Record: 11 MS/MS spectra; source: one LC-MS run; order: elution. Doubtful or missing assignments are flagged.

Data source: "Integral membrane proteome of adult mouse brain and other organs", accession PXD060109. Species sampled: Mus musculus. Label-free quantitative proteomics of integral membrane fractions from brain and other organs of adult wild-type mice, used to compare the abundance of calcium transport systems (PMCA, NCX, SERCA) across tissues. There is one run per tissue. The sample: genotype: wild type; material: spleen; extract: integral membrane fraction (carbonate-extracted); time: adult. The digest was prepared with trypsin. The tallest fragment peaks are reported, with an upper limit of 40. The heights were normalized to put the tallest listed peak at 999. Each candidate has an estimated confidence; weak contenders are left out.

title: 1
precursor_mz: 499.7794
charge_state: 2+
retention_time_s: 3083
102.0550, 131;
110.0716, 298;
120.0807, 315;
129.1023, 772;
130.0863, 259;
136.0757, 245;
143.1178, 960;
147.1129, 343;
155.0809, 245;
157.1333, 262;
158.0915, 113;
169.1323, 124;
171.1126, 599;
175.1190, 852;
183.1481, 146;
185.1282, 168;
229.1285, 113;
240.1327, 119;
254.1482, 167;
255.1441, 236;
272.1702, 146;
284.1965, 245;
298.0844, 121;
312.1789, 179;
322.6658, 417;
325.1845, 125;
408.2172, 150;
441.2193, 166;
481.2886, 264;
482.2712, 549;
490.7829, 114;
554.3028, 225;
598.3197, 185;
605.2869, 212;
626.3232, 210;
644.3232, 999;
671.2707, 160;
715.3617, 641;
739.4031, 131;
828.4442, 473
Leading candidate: AVIAPS(fo)GVEK (0.35)
Peak identities: 102.06 [immonium E], 129.10 [y_1-H2O], 130.09 [y_1-NH3], 143.12 [a_2], 147.11 [y_1], 157.13 [IA-CO internal], 171.11 [b_2], 185.13 [IA internal], 284.20 [b_3], 322.67 [y_6++], 644.32 [y_6], 715.36 [y_7], 828.44 [y_8]

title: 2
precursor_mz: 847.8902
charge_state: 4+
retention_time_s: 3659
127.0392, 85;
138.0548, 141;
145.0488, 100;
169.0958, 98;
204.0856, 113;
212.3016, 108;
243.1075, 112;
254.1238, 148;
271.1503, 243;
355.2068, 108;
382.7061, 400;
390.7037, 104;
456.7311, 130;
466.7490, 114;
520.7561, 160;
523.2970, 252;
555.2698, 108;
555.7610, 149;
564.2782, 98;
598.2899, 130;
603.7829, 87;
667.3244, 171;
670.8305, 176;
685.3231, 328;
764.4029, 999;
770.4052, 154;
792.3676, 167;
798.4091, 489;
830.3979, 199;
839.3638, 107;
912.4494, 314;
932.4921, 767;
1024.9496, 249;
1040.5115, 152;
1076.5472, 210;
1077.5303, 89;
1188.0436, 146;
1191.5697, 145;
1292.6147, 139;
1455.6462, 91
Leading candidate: NRPETSLNQSNVTTEDM(ox)YTN(deam)GSPAPGSPAHAK (0.85)
Calculated monoisotopic mass: 3387.5273 Da
Precursor mass error: +1.3 ppm
Explained intensity: 78%
Backbone bonds with an ion: 15 of 31
Peak identities: 169.10 [PA internal], 243.11 [NQ internal], 254.12 [b_2-NH3], 271.15 [b_2], 355.21 [y_3], 382.71 [y_8++], 390.70 [b_7-H2O++], 456.73 [b_8++], 466.75 [y_10++], 520.76 [b_9++], 523.30 [y_5], 555.27 [b_10-H2O++], 555.76 [b_10-NH3++], 564.28 [b_10++], 598.29 [b_5], 670.83 [b_12++], 685.32 [b_6], 764.40 [y_8], 798.41 [b_7], 912.45 [b_8], 932.49 [y_10], 1024.95 [y_20++], 1040.51 [b_9], 1076.55 [y_12], 1191.57 [y_13], 1292.61 [y_14]

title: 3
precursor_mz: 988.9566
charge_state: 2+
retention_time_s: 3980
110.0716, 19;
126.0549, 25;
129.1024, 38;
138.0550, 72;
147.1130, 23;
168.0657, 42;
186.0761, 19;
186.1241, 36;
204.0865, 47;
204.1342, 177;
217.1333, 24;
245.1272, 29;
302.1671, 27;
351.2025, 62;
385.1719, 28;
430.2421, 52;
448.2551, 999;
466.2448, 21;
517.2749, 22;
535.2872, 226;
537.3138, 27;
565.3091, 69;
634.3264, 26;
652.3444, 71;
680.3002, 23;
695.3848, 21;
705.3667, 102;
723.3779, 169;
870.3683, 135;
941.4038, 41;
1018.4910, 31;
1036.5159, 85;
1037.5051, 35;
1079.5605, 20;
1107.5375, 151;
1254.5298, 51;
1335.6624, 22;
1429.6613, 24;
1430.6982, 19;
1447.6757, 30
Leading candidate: VASVAHSAPSEAPSC(triox)SPFGK (0.85)
Calculated monoisotopic mass: 1975.8946 Da
Precursor mass error: +2.1 ppm
Explained intensity: 84%
Backbone bonds with an ion: 10 of 19
Peak identities: 110.07 [immonium H], 129.10 [y_1-H2O], 147.11 [y_1], 186.12 [y_2-H2O], 204.13 [y_2], 217.13 [PF-CO internal], 245.13 [PF internal], 351.20 [y_3], 385.17 [APSE internal], 430.24 [y_4-H2O], 448.26 [y_4], 517.27 [y_5-H2O], 535.29 [y_5], 537.31 [a_6], 565.31 [b_6], 634.33 [b_7-H2O], 652.34 [b_7], 695.38 [a_8], 705.37 [b_8-H2O], 723.38 [b_8], 870.37 [y_8], 941.40 [y_9], 1018.49 [b_11-H2O], 1107.54 [b_12], 1254.53 [y_12]

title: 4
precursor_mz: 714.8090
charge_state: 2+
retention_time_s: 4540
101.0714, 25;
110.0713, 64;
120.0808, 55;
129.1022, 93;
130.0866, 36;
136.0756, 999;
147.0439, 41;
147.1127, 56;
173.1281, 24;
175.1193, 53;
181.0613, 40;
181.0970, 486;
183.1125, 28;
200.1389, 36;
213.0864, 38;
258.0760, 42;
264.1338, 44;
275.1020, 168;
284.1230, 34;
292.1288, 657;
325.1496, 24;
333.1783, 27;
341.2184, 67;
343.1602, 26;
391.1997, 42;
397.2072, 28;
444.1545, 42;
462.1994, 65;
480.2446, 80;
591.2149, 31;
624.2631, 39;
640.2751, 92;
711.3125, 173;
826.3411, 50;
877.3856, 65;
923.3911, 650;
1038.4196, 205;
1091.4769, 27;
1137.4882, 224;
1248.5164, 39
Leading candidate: YQVDPDAC(cam)FS(fo)AK (0.90)
Calculated monoisotopic mass: 1427.6027 Da
Precursor mass error: +0.5 ppm
Explained intensity: 79%
Backbone bonds with an ion: 9 of 11
Peak identities: 101.07 [immonium Q], 120.08 [immonium F], 129.10 [y_1-H2O], 130.09 [y_1-NH3], 136.08 [immonium Y], 147.11 [y_1], 200.14 [y_2-H2O], 213.09 [DP internal], 264.13 [a_2], 275.10 [b_2-NH3], 284.12 [PDA internal], 292.13 [b_2], 333.18 [y_3], 343.16 [QVD internal], 391.20 [b_3], 444.15 [PDAC(cam) internal], 462.20 [y_8++], 480.24 [y_4], 640.28 [y_5], 711.31 [y_6], 826.34 [y_7], 923.39 [y_8], 1038.42 [y_9], 1137.49 [y_10], 1248.52 [y_11-NH3]

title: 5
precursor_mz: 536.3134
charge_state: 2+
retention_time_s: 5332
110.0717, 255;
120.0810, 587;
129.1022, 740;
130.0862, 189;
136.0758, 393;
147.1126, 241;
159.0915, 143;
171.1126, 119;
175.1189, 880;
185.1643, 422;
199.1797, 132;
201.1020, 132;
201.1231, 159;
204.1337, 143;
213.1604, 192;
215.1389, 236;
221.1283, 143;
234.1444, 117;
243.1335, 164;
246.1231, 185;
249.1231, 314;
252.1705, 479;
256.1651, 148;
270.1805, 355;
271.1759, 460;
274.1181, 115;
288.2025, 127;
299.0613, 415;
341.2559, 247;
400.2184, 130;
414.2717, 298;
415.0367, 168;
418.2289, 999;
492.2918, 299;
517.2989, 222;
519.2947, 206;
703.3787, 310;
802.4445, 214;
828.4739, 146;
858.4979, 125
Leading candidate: K(fo)LVWVPSSK (0.85)
Calculated monoisotopic mass: 1070.6124 Da
Precursor mass error: -0.2 ppm
Explained intensity: 40%
Backbone bonds with an ion: 6 of 8
Peak identities: 129.10 [a_1], 130.09 [y_1-NH3], 147.11 [y_1], 159.09 [immonium W], 201.10 [y_4-NH3++], 234.14 [y_2], 252.17 [b_2-H2O], 270.18 [b_2], 341.26 [a_3], 400.22 [y_4-H2O], 418.23 [y_4], 517.30 [y_5], 703.38 [y_6], 802.44 [y_7]

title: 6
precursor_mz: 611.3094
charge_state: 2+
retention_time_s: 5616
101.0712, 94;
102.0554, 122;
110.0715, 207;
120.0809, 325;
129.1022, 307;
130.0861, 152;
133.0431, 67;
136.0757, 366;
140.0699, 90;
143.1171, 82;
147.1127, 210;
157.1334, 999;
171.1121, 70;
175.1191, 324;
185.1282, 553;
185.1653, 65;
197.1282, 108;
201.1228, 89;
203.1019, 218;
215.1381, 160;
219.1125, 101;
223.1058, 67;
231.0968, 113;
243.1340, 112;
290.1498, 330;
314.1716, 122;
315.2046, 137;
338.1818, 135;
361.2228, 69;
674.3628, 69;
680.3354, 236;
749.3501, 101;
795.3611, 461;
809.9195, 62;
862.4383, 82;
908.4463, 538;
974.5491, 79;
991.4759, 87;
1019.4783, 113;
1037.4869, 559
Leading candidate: ALELDS(fo)NLYR (0.85)
Calculated monoisotopic mass: 1220.6037 Da
Precursor mass error: +0.4 ppm
Explained intensity: 59%
Backbone bonds with an ion: 6 of 9
Peak identities: 102.06 [immonium E], 136.08 [immonium Y], 157.13 [a_2], 175.12 [y_1], 185.13 [b_2], 215.14 [LE-CO internal], 243.13 [LE internal], 314.17 [b_3], 338.18 [y_2], 680.34 [y_5], 795.36 [y_6], 908.45 [y_7], 1019.48 [y_8-H2O], 1037.49 [y_8]

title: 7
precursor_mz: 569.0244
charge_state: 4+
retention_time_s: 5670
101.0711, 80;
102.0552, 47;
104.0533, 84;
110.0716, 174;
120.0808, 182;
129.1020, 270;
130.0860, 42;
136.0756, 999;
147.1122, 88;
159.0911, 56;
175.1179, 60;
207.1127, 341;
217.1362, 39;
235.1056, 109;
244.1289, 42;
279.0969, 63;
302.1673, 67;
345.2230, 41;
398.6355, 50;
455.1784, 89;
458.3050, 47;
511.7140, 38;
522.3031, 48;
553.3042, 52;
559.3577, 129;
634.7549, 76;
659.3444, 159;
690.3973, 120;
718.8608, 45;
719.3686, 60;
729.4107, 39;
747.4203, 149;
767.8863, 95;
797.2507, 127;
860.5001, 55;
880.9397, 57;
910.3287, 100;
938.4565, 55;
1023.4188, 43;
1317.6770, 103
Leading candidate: YAYDSAFHPDTGEKMTLIGR with an M+1 precursor (0.90)
Calculated monoisotopic mass: 2271.0630 Da
Explained intensity: 64%
Backbone bonds with an ion: 9 of 19
Peak identities: 102.06 [immonium E], 104.05 [immonium M], 110.07 [immonium H], 120.08 [immonium F], 136.08 [immonium Y], 175.12 [y_1], 207.11 [a_2], 235.11 [b_2], 279.10 [YD internal], 345.22 [y_3], 458.31 [y_4], 553.30 [y_10++], 559.36 [y_5], 634.75 [b_11++], 659.34 [y_12++], 690.40 [y_6], 718.86 [y_13-H2O++], 719.37 [y_13-NH3++], 1317.68 [y_12]

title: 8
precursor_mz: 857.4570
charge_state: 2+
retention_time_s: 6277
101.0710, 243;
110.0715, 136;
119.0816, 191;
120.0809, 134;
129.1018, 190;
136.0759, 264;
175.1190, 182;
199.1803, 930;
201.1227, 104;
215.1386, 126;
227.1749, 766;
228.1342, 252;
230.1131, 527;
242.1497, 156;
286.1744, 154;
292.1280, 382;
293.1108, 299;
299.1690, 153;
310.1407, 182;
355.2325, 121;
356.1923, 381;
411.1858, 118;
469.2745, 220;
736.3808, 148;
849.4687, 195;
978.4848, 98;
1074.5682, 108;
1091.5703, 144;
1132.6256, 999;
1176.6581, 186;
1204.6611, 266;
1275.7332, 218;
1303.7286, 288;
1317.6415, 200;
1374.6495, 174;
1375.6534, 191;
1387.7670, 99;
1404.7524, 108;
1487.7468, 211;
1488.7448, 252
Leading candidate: IILSTEDRYIVTQY (0.90)
Calculated monoisotopic mass: 1712.8985 Da
Precursor mass error: +0.6 ppm
Explained intensity: 53%
Backbone bonds with an ion: 6 of 13
Peak identities: 101.07 [immonium Q], 136.08 [immonium Y], 199.18 [a_2], 227.17 [b_2], 292.13 [y_2-H2O], 293.11 [y_2-NH3], 310.14 [y_2], 411.19 [y_3], 1091.57 [b_9], 1176.66 [a_10], 1204.66 [b_10], 1275.73 [a_11], 1303.73 [b_11], 1374.65 [y_11], 1375.65 [y_11 M+1], 1387.77 [b_12-NH3], 1404.75 [b_12], 1487.75 [y_12], 1488.74 [y_12 M+1]

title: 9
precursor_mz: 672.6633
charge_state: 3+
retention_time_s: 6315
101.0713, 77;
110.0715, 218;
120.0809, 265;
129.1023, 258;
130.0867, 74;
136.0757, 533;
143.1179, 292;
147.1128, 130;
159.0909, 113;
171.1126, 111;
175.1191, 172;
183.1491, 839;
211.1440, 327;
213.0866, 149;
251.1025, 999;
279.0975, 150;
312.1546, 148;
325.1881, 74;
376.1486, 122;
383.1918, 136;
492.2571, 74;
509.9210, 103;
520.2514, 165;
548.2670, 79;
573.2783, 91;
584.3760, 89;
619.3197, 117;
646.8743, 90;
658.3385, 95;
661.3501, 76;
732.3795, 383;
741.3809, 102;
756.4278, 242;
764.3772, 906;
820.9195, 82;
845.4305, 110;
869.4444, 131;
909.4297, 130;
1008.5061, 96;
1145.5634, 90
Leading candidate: DYPLPDVAHVTM(ox)LSAS(fo)QK (0.45); or DYPLPDVAHVTM(ox)LS(fo)ASQK (0.40)
The fragments leave the site open.
Peak identities for the first candidate: 101.07 [immonium Q], 110.07 [immonium H], 129.10 [y_1-H2O], 130.09 [y_1-NH3], 136.08 [immonium Y], 143.12 [VA-CO internal], 147.11 [y_1], 171.11 [VA internal], 183.15 [PL-CO internal], 211.14 [PL internal], 213.09 [PD internal], 251.10 [a_2], 279.10 [b_2], 312.15 [PDV internal], 376.15 [b_3], 383.19 [PDVA internal], 520.25 [PDVAH internal], 548.27 [y_5], 573.28 [y_10++], 619.32 [PDVAHV internal], 658.34 [y_12++], 661.35 [y_6], 732.38 [y_14-CH4SO++], 764.38 [y_14++], 820.92 [y_15++], 845.43 [y_8-CH4SO], 869.44 [y_16++], 909.43 [y_8], 1008.51 [y_9], 1145.56 [y_10]

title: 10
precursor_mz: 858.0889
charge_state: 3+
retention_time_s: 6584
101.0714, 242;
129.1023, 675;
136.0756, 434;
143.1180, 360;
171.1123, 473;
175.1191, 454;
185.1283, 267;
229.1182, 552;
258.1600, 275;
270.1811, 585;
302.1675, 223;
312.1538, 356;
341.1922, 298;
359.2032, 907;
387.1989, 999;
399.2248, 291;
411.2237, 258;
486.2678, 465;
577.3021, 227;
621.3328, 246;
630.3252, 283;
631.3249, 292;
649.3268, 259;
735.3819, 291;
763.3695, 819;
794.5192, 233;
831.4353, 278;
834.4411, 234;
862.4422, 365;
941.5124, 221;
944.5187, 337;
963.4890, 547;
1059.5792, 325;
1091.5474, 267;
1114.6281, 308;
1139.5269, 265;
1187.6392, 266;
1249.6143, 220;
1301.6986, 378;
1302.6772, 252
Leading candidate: GLVEPVDVVDNADGTQTVNYVPS(fo)R (0.80)
Peak identities: 101.07 [immonium Q], 136.08 [immonium Y], 143.12 [a_2], 171.11 [b_2], 175.12 [y_1], 229.12 [VE internal], 270.18 [b_3], 312.15 [PVD internal], 387.20 [y_3], 399.22 [b_4], 411.22 [PVDV internal], 486.27 [y_4], 631.32 [y_5-H2O], 649.33 [y_5], 763.37 [y_6], 862.44 [y_7], 963.49 [y_8], 1091.55 [y_9], 1249.61 [y_11]

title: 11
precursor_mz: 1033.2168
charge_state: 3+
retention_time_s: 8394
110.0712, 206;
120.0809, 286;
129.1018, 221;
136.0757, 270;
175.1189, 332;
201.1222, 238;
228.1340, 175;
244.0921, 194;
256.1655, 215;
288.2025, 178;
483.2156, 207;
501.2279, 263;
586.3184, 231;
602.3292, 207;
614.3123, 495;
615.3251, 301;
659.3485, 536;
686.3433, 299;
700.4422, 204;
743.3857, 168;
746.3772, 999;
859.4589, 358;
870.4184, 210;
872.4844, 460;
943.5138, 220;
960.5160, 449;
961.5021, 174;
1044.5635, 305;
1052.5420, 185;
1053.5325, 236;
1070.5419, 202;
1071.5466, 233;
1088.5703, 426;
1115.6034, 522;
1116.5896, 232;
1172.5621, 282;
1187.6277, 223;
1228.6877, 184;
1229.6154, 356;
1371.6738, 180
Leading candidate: AAIISAEGDSK(cam)AAELIANSLATAGDGLIELR (0.25); or AAIISAEGDSKAAE(cam)LIANSLATAGDGLIELR (0.05); or AAIISAE(cam)GDSKAAELIANSLATAGDGLIELR (0.05)
The fragments leave the site open.
Peak identities for the first candidate: 175.12 [y_1], 244.09 [AGD internal], 256.17 [b_3], 288.20 [y_2], 686.34 [b_14++], 872.48 [y_8], 943.51 [y_9], 1044.56 [y_10], 1115.60 [y_11], 1228.69 [y_12], 1371.67 [b_14]